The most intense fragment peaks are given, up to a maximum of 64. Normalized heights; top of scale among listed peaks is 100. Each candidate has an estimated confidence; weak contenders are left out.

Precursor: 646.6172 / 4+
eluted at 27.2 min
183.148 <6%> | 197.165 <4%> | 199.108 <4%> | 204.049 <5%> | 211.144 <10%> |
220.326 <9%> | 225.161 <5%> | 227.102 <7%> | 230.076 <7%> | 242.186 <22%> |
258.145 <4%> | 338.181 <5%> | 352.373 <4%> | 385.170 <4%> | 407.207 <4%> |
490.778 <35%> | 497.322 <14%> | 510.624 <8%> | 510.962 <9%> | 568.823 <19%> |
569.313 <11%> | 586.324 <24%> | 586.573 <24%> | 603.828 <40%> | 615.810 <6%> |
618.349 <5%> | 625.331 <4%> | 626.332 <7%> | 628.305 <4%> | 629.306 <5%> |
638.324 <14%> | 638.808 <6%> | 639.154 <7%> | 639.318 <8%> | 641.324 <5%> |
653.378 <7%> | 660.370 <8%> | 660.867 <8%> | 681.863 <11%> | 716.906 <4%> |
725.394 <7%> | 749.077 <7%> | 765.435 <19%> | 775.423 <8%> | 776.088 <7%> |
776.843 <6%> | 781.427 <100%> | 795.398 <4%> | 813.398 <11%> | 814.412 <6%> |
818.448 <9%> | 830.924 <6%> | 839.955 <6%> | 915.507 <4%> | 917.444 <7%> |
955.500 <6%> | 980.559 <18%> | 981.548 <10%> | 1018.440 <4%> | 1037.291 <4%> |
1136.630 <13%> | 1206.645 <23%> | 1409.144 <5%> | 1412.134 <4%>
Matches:
  LKPATDKDGKPLLPEPEEKPKPR (almost certain, 99%)
Modifications: none
Molecular formula: C116H195N31O35
Share of listed intensity explained: 62%
Species: Homo sapiens
Residues whose order the peaks leave open: T5-D6, K7-K10, P14-E15, P16-E17, E18-K19, P20-R23
Fragment assignments:
183.148,int PL-CO
199.108,int PE-CO
211.144,int PL
225.161,b2-NH3
227.102,int PE
242.186,b2
258.145,int EK
385.170,int PATD
490.778,y8 2+
497.322,y4
510.624,y13 3+
510.962,y13 3+ isotope
586.324,y21 4+
586.573,y21 4+ isotope
603.828,y10 2+
618.349,y22 4+
653.378,y17 3+
660.370,y11 2+
660.867,y11 2+ isotope
716.906,y12 2+
725.394,y19 3+
749.077,y20 3+
765.435,y13 2+
781.427,y21 3+
915.507,b17 2+
980.559,y8
1206.645,y10

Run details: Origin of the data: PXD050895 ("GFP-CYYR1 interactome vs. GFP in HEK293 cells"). Derived from Homo sapiens. The proteins were cleaved with trypsin. These are HCD spectra acquired on Q Exactive HF-X.